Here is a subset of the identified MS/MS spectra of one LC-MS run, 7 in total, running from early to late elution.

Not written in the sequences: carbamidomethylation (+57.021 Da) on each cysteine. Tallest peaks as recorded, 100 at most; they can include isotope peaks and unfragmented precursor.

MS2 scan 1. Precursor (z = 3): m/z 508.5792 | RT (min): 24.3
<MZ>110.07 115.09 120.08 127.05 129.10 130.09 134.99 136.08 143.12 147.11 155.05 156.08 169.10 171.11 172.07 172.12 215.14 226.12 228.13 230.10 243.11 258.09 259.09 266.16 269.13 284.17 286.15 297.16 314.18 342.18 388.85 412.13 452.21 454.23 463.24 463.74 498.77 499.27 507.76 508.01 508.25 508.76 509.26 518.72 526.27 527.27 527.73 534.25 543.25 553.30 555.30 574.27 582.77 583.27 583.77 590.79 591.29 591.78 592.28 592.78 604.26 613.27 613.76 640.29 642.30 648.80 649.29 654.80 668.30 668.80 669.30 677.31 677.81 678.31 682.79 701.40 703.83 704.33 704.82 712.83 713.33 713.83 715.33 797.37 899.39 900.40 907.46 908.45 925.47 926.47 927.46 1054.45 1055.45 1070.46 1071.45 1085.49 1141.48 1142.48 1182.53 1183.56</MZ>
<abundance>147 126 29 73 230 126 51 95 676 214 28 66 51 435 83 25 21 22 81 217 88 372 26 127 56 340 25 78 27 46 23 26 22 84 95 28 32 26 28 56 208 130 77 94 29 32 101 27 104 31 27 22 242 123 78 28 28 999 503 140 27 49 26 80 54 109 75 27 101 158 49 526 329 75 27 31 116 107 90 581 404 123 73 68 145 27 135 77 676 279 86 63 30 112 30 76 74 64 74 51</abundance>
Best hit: VAGNPCPICRDHK
Confidence: very strong, 99%
Modifications: only the fixed ones
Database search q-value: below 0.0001
Measured neutral mass: 1522.716 Da
Assignments: 147.11 [y1] | 284.17 [y2] | 555.30 [y4] | 715.33 [y5] | 925.47 [y7] | 463.24 [y7++] | 543.25 [y8++] | 591.78 [y9++] | 648.80 [y10++] | 677.31 [y11++] | 712.83 [y12++] | 171.11 [b2] | 228.13 [b3] | 342.18 [b4] | 129.10 [y1-H2O] | 130.09 [y1-NH3] | 266.16 [y2-H2O] | 907.46 [y7-H2O] | 908.45 [y7-NH3] | 454.23 [y7-H2O++] | 534.25 [y8-H2O++] | 582.77 [y9-H2O++] | 640.29 [y10-NH3++] | 668.30 [y11-H2O++] | 668.80 [y11-NH3++] | 703.83 [y12-H2O++] | 143.12 [a2] | 314.18 [a4] | 172.07 [int. GN] | 230.10 [int. PC-CO] | 243.11 [int. AGN] | 258.09 [int. PC] | 269.13 [int. GNP] | 527.27 [int. PICR] | 642.30 [int. PICRD] | 110.07 [imm. H] | 172.12 [b2 isotope] | 259.09 [int. PC isotope] | 463.74 [y7++ isotope] | 583.27 [y9-H2O++ isotope] | 583.77 [y9-H2O++ 2nd isotope] | 592.28 [y9++ isotope] | 649.29 [y10++ isotope] | 669.30 [y11-NH3++ isotope] | 677.81 [y11++ isotope] | 678.31 [y11++ 2nd isotope] | 704.33 [y12-H2O++ isotope] | 713.33 [y12++ isotope] | 713.83 [y12++ 2nd isotope] | 926.47 [y7 isotope] | 927.46 [y7 2nd isotope]

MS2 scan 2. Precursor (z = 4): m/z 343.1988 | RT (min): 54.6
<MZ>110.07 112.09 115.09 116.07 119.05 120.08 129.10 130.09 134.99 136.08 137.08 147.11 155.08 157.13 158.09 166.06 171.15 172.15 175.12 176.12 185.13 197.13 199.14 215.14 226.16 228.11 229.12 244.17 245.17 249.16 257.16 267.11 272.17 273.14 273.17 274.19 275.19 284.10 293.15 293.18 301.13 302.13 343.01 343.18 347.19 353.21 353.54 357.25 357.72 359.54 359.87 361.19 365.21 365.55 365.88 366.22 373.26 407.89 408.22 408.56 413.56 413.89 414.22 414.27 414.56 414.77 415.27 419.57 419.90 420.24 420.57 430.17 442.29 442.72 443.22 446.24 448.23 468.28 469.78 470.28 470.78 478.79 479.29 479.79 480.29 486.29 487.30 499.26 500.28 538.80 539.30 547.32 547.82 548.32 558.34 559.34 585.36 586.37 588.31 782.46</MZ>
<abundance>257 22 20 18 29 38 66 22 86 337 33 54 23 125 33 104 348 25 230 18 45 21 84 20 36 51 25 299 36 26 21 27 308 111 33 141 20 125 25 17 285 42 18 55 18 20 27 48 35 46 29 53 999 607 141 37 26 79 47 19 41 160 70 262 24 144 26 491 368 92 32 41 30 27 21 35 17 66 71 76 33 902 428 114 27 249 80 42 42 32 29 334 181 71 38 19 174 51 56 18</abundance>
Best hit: LYHELRANVVR
Confidence: very strong, 99%
Modifications: none
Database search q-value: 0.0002
Measured neutral mass: 1368.766 Da
Assignments: 175.12 [y1] | 274.19 [y2] | 373.26 [y3] | 558.34 [y5] | 357.72 [y6++] | 414.27 [y7++] | 478.79 [y8++] | 547.32 [y9++] | 365.21 [y9+++] | 419.57 [y10+++] | 499.26 [b8++] | 158.09 [y1-NH3] | 257.16 [y2-NH3] | 469.78 [y8-H2O++] | 538.80 [y9-NH3++] | 249.16 [a2] | 171.15 [int. VV-CO] | 199.14 [int. VV] | 267.11 [int. HE] | 273.14 [int. YH-CO] | 301.13 [int. YH] | 430.17 [int. YHE] | 110.07 [imm. H] | 112.09 [imm. R-NH3] | 136.08 [imm. Y] | 137.08 [imm. Y isotope] | 172.15 [int. VV-CO isotope] | 176.12 [y1 isotope] | 275.19 [y2 isotope] | 302.13 [int. YH isotope] | 365.55 [y9+++ isotope] | 365.88 [y9+++ 2nd isotope] | 366.22 [y9+++ 3rd isotope] | 414.77 [y7++ isotope] | 415.27 [y7++ 2nd isotope] | 419.90 [y10+++ isotope] | 420.24 [y10+++ 2nd isotope] | 420.57 [y10+++ 3rd isotope] | 470.28 [y8-H2O++ isotope] | 470.78 [y8-H2O++ 2nd isotope] | 479.29 [y8++ isotope] | 479.79 [y8++ 2nd isotope] | 480.29 [y8++ 3rd isotope] | 539.30 [y9-NH3++ isotope] | 547.82 [y9++ isotope] | 548.32 [y9++ 2nd isotope] | 559.34 [y5 isotope]

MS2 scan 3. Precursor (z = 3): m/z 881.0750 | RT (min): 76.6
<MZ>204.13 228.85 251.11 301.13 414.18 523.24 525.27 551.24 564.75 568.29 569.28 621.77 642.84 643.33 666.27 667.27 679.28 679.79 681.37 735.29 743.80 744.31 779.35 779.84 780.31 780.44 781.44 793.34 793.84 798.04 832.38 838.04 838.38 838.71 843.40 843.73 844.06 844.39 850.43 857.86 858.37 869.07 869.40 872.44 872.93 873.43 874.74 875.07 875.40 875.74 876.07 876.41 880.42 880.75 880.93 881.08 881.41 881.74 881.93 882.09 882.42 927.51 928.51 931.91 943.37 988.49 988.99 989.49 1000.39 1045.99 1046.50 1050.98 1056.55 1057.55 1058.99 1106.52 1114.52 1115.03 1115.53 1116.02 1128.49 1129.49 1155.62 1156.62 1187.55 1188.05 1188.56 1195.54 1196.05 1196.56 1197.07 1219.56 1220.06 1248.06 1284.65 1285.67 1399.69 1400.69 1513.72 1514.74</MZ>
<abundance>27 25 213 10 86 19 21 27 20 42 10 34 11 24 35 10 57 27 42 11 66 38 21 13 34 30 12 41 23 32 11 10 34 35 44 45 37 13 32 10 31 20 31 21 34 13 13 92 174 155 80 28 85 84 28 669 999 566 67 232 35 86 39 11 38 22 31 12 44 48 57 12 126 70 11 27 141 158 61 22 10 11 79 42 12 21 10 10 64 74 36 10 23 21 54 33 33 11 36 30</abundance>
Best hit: (+42.01)-AHYHDNYGKNDEVEFVRTGYGK
Confidence: very strong, 99%
Modifications: acetylation on the N-terminus
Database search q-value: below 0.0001
Measured neutral mass: 2640.203 Da
Assignments: 204.13 [y2] | 525.27 [y5] | 681.37 [y6] | 780.44 [y7] | 927.51 [y8] | 1056.55 [y9] | 1155.62 [y10] | 1284.65 [y11] | 642.84 [y11++] | 1399.69 [y12] | 1513.72 [y13] | 988.49 [y17++] | 1045.99 [y18++] | 1114.52 [y19++] | 1196.05 [y20++] | 843.40 [y21+++] | 251.11 [b2] | 414.18 [b3] | 551.24 [b4] | 666.27 [b5] | 780.31 [b6] | 943.37 [b7] | 1000.39 [b8] | 1128.49 [b9] | 564.75 [b9++] | 621.77 [b10++] | 679.28 [b11++] | 743.80 [b12++] | 793.34 [b13++] | 857.86 [b14++] | 1058.99 [b17++] | 1219.56 [b20++] | 1248.06 [b21++] | 1187.55 [y20-NH3++] | 735.29 [b12-NH3++] | 1129.49 [b19-NH3++] | 523.24 [a4] | 875.07 [precursor-H2O+++] | 875.40 [precursor-NH3+++] | 881.08 [precursor+++] | 301.13 [int. HY] | 667.27 [b5 isotope] | 679.79 [b11++ isotope] | 744.31 [b12++ isotope] | 781.44 [y7 isotope] | 793.84 [b13++ isotope] | 843.73 [y21+++ isotope] | 844.06 [y21+++ 2nd isotope] | 875.74 [precursor-NH3+++ isotope] | 876.07 [precursor-NH3+++ 2nd isotope] | 876.41 [precursor-NH3+++ 3rd isotope] | 881.41 [precursor+++ isotope] | 881.74 [precursor+++ 2nd isotope] | 882.09 [precursor+++ 3rd isotope] | 928.51 [y8 isotope] | 988.99 [y17++ isotope] | 989.49 [y17++ 2nd isotope] | 1046.50 [y18++ isotope] | 1057.55 [y9 isotope] | 1115.03 [y19++ isotope] | 1115.53 [y19++ 2nd isotope] | 1116.02 [y19++ 3rd isotope] | 1156.62 [y10 isotope] | 1188.05 [y20-NH3++ isotope] | 1188.56 [y20-NH3++ 2nd isotope] | 1196.56 [y20++ isotope] | 1197.07 [y20++ 2nd isotope] | 1220.06 [b20++ isotope] | 1400.69 [y12 isotope] | 1514.74 [y13 isotope]

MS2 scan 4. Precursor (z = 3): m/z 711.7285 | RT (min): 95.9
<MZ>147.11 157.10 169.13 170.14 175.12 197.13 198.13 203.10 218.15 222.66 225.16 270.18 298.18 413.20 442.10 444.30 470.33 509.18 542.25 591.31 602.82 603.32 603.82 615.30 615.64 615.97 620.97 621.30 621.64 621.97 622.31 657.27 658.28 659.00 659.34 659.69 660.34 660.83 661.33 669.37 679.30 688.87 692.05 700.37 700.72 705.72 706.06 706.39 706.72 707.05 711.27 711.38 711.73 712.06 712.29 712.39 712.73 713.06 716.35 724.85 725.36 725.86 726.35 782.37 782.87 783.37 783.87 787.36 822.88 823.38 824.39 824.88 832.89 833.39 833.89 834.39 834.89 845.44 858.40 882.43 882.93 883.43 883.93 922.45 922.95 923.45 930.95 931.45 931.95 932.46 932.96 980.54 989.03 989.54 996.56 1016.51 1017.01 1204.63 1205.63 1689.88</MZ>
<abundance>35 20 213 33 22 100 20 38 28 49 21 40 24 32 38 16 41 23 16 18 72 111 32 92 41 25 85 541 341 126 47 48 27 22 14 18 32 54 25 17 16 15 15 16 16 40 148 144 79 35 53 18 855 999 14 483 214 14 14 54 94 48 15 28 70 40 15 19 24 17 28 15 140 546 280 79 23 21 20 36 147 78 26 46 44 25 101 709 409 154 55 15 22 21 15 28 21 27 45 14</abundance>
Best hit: RLFLHESIHNEVVDRLR
Confidence: strong, 90%
Modifications: none
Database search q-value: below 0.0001
Measured neutral mass: 2132.164 Da
Assignments: 175.12 [y1] | 444.30 [y3] | 222.66 [y3++] | 669.37 [y11++] | 989.03 [y16++] | 659.69 [y16+++] | 996.56 [b8] | 688.87 [b11++] | 1689.88 [b14] | 845.44 [b14++] | 980.54 [y16-NH3++] | 705.72 [precursor-H2O+++] | 706.06 [precursor-NH3+++] | 711.73 [precursor+++] | 706.39 [precursor-NH3+++ isotope] | 706.72 [precursor-NH3+++ 2nd isotope] | 707.05 [precursor-NH3+++ 3rd isotope] | 712.06 [precursor+++ isotope] | 989.54 [y16++ isotope]

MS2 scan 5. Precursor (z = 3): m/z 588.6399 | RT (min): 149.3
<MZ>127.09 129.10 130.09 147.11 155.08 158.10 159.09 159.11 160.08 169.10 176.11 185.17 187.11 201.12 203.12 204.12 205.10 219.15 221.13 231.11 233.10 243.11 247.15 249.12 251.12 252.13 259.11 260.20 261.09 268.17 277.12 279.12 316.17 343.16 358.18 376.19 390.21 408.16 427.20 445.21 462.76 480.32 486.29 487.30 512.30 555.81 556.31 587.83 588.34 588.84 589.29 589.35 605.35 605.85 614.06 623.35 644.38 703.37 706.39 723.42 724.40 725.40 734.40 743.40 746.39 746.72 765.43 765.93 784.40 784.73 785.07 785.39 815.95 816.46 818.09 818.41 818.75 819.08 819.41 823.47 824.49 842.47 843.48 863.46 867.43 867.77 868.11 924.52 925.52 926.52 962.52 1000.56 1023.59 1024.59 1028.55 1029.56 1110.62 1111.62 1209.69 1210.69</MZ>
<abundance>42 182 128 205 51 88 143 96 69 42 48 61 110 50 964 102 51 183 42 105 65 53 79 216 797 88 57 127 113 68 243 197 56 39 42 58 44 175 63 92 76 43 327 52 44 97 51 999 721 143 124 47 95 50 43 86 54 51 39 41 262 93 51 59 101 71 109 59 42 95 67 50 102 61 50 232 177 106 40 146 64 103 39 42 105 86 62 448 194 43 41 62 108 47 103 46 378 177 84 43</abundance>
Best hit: FMEFVSVTVTHPELK
Confidence: very strong, 99%
Modifications: none
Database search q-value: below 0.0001
Measured neutral mass: 1762.898 Da
Assignments: 147.11 [y1] | 260.20 [y2] | 486.29 [y4] | 623.35 [y5] | 724.40 [y6] | 823.47 [y7] | 924.52 [y8] | 462.76 [y8++] | 1023.59 [y9] | 512.30 [y9++] | 1110.62 [y10] | 555.81 [y10++] | 1209.69 [y11] | 605.35 [y11++] | 743.40 [y13++] | 279.12 [b2] | 408.16 [b3] | 129.10 [y1-H2O] | 130.09 [y1-NH3] | 706.39 [y6-H2O] | 734.40 [y13-H2O++] | 251.12 [a2] | 159.11 [int. VS-CO] | 169.10 [int. VS-H2O] | 187.11 [int. VS] | 201.12 [int. VT] | 219.15 [int. FV-CO] | 233.10 [int. ME-CO] | 247.15 [int. FV] | 249.12 [int. EF-CO] | 259.11 [int. EF-H2O] | 261.09 [int. ME] | 277.12 [int. EF] | 358.18 [int. EFV-H2O] | 376.19 [int. EFV] | 252.13 [a2 isotope] | 487.30 [y4 isotope] | 556.31 [y10++ isotope] | 605.85 [y11++ isotope] | 725.40 [y6 isotope] | 925.52 [y8 isotope] | 926.52 [y8 2nd isotope] | 1024.59 [y9 isotope] | 1111.62 [y10 isotope] | 1210.69 [y11 isotope]

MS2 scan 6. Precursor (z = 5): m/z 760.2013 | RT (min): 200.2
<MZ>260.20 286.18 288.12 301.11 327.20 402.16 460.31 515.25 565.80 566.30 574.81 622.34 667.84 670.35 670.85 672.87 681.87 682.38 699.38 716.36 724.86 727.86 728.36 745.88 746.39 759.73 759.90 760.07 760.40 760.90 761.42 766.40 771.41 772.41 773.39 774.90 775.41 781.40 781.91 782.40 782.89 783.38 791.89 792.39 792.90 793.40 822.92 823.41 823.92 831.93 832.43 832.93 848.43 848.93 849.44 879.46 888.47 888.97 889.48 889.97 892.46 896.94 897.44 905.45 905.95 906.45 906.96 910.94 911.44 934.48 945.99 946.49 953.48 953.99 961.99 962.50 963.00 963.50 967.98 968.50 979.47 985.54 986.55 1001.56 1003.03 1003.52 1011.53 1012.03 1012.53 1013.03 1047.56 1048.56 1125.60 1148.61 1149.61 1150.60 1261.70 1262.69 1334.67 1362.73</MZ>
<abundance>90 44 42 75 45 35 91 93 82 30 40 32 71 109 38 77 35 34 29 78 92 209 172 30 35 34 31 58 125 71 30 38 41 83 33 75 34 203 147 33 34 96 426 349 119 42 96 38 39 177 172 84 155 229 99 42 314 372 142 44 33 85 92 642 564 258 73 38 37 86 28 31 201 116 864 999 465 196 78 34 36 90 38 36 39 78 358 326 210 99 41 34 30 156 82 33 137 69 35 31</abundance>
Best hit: TIATSQNRIYLTADNLVLNLQDESFTRGSDSLIK
Confidence: very strong, 99%
Modifications: none
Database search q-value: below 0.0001
Measured neutral mass: 3795.970 Da
Assignments: 260.20 [y2] | 460.31 [y4] | 670.35 [y12++] | 727.86 [y13++] | 791.89 [y14++] | 848.43 [y15++] | 905.45 [y16++] | 961.99 [y17++] | 1011.53 [y18++] | 286.18 [b3] | 716.36 [b7] | 985.54 [b9] | 1148.61 [b10] | 574.81 [b10++] | 1261.70 [b11] | 1362.73 [b12] | 681.87 [b12++] | 774.90 [b14++] | 831.93 [b15++] | 888.47 [b16++] | 783.38 [y14-NH3++] | 896.94 [y16-NH3++] | 953.48 [y17-NH3++] | 1003.03 [y18-NH3++] | 565.80 [b10-H2O++] | 622.34 [b11-H2O++] | 672.87 [b12-H2O++] | 766.40 [b14-NH3++] | 822.92 [b15-H2O++] | 823.41 [b15-NH3++] | 879.46 [b16-H2O++] | 288.12 [int. TAD] | 301.11 [int. ADN] | 327.20 [int. NLV] | 402.16 [int. TADN] | 566.30 [b10-H2O++ isotope] | 670.85 [y12++ isotope] | 728.36 [y13++ isotope] | 775.41 [b14++ isotope] | 792.39 [y14++ isotope] | 792.90 [y14++ 2nd isotope] | 793.40 [y14++ 3rd isotope] | 832.43 [b15++ isotope] | 832.93 [b15++ 2nd isotope] | 848.93 [y15++ isotope] | 849.44 [y15++ 2nd isotope] | 888.97 [b16++ isotope] | 889.48 [b16++ 2nd isotope] | 897.44 [y16-NH3++ isotope] | 905.95 [y16++ isotope] | 906.45 [y16++ 2nd isotope] | 906.96 [y16++ 3rd isotope] | 953.99 [y17-NH3++ isotope] | 962.50 [y17++ isotope] | 963.00 [y17++ 2nd isotope] | 963.50 [y17++ 3rd isotope] | 1012.03 [y18++ isotope] | 1012.53 [y18++ 2nd isotope] | 1013.03 [y18++ 3rd isotope] | 1149.61 [b10 isotope]

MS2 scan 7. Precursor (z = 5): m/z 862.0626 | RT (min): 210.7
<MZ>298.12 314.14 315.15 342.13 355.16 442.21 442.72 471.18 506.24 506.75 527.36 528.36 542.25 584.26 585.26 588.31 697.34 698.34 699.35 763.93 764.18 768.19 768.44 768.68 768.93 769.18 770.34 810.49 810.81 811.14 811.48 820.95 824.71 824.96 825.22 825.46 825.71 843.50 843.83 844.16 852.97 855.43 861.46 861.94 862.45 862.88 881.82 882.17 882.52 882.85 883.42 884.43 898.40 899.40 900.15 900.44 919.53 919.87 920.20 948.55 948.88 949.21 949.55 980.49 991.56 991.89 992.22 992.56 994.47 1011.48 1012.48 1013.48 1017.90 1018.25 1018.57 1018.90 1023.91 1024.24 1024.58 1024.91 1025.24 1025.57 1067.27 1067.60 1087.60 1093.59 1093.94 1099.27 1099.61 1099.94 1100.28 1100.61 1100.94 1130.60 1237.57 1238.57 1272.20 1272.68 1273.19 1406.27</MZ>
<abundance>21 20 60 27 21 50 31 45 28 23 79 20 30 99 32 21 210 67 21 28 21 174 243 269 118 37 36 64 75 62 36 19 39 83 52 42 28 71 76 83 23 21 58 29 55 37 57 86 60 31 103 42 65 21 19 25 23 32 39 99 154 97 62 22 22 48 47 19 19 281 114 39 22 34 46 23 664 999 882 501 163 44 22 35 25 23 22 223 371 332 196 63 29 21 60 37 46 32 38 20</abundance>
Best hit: IPEDEIWQPEPESLDVPARPITSTFLERHLPSVPGLLK
Confidence: strong, 90%
Modifications: none
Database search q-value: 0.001
Measured neutral mass: 4305.277 Da
Assignments: 527.36 [y5] | 810.49 [y22+++] | 843.50 [y23+++] | 881.82 [y24+++] | 919.53 [y25+++] | 948.55 [y26+++] | 991.56 [y27+++] | 1023.91 [y28+++] | 1099.27 [y30+++] | 584.26 [b5] | 697.34 [b6] | 883.42 [b7] | 1011.48 [b8] | 1237.57 [b10] | 994.47 [b8-NH3] | 855.43 [a7] | 314.14 [int. PES] | 315.15 [int. WQ] | 342.13 [int. PED] | 355.16 [int. QPE] | 471.18 [int. PEDE] | 542.25 [int. PESLD] | 770.34 [int. PEDEIW] | 528.36 [y5 isotope] | 585.26 [b5 isotope] | 698.34 [b6 isotope] | 699.35 [b6 2nd isotope] | 884.43 [b7 isotope] | 919.87 [y25+++ isotope] | 920.20 [y25+++ 2nd isotope] | 948.88 [y26+++ isotope] | 949.21 [y26+++ 2nd isotope] | 949.55 [y26+++ 3rd isotope] | 991.89 [y27+++ isotope] | 992.22 [y27+++ 2nd isotope] | 992.56 [y27+++ 3rd isotope] | 1012.48 [b8 isotope] | 1013.48 [b8 2nd isotope] | 1024.24 [y28+++ isotope] | 1024.58 [y28+++ 2nd isotope] | 1024.91 [y28+++ 3rd isotope] | 1099.61 [y30+++ isotope] | 1099.94 [y30+++ 2nd isotope] | 1100.28 [y30+++ 3rd isotope] | 1238.57 [b10 isotope]

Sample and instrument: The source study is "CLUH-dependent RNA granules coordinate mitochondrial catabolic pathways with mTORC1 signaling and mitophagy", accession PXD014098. The sample under study is from Mus musculus. The study asks how the mRNA-binding protein CLUH organises mitochondrial metabolism in liver cells in response to nutrients. Label-free proteomics compared primary hepatocytes from liver-specific Cluh knockout mice and wild-type littermates, under basal glucose-rich medium and after 2 h of HBSS starvation. Conditions of this sample: material: primary hepatocytes; genotype: liver-specific Cluh knockout. Digestion: trypsin. Instrument used: Q Exactive. Fragmentation used: HCD.